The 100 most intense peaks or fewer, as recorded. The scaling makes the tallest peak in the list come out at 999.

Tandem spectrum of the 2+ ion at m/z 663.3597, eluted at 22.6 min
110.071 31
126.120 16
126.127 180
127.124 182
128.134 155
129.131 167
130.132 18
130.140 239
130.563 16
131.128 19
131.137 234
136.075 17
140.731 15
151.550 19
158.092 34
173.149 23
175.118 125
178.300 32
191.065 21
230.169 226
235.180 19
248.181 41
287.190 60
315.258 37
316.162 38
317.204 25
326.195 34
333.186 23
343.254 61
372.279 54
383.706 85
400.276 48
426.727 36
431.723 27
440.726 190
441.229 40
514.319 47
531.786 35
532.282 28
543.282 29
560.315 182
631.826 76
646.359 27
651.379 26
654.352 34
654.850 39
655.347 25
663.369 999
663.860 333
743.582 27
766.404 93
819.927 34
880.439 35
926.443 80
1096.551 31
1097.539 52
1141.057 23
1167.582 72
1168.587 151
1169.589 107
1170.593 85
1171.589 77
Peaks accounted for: y1 +R = 175.118 | y3 +SA = 333.186 | y5 +NI = 560.315 | y9 = 926.443 | b1 +(tmt)-G = 287.190 | b2 +I = 400.276 | b4 +GG = 514.319 | b5 +H = 651.379 | b5^2 = 326.195 | b6 +D = 766.404 | b6^2 = 383.706 | b7 +N = 880.439 | b7^2 = 440.726 | y1-17 = 158.092 | y3-17 = 316.162 | y5-17 = 543.282 | b7-18^2 = 431.723 | b9-18^2 = 531.786 | a2 = 372.279 | prec-18^2 = 654.352 | prec-17^2 = 654.850 | immonium H = 110.071 | intact tag = 230.169 | reporter ion = 126.120 | reporter ion = 126.127 | reporter ion = 127.124 | reporter ion = 128.134 | reporter ion = 129.131 | reporter ion = 130.132 | reporter ion = 130.140 | reporter ion = 131.137 | b7^2+i = 441.229 | prec-17^2+i = 655.347
Candidates: {"(tmt)-GIGGHDNISAR": "99%"}
Formula: C52[13C]4H93N18[15N]O18
Monoisotopic mass: 1324.7051 Da
Error: -0.2 ppm
Share of listed intensity explained: 53%
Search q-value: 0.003
Stretches of unproven order: S9-A10

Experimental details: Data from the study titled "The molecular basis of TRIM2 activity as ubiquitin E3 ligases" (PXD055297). The study covers Homo sapiens and Mus musculus. Conditions of this sample: method: TMT isobaric labelling, high pH reversed-phase fractionation, nanoLC-MS/MS DDA; fraction: fraction 7. The proteins had been digested by trypsin. Fragmentation type: HCD.